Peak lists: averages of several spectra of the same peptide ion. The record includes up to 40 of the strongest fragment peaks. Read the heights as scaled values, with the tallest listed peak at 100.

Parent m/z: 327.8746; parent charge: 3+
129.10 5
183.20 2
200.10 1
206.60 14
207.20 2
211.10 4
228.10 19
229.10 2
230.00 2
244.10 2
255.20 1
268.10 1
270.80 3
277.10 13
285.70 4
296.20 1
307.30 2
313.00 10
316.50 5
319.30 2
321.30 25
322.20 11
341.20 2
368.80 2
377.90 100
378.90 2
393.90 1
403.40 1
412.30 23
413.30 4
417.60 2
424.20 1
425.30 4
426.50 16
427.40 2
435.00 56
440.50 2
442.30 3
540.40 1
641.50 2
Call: LNITKPAPK
Reliability: 0.99
Alternative assignments: none in contention
Calculated monoisotopic mass: 980.6019 Da
Backbone bonds with an ion: 6 of 8
Protein match: Solute carrier family 12 member 1 (Slc12a1, P55016)
Marked peaks: 129.10 is y1-H2O; 206.60 is y4^2+; 211.10 is b2-NH3; 228.10 is b2; 244.10 is y2; 270.80 is y5^2+; 277.10 is b5-H2O^2+ or b5-NH3^2+; 285.70 is b5^2+; 321.30 is y6^2+; 341.20 is b3; 377.90 is y7^2+; 412.30 is y4; 413.30 is y4 iso1; 425.30 is b4-NH3; 435.00 is y8^2+; 442.30 is b4

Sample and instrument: Source organism: Rattus norvegicus. Peptides were fragmented with CID. Low-resolution MS/MS; allow 0.5 m/z on fragment masses.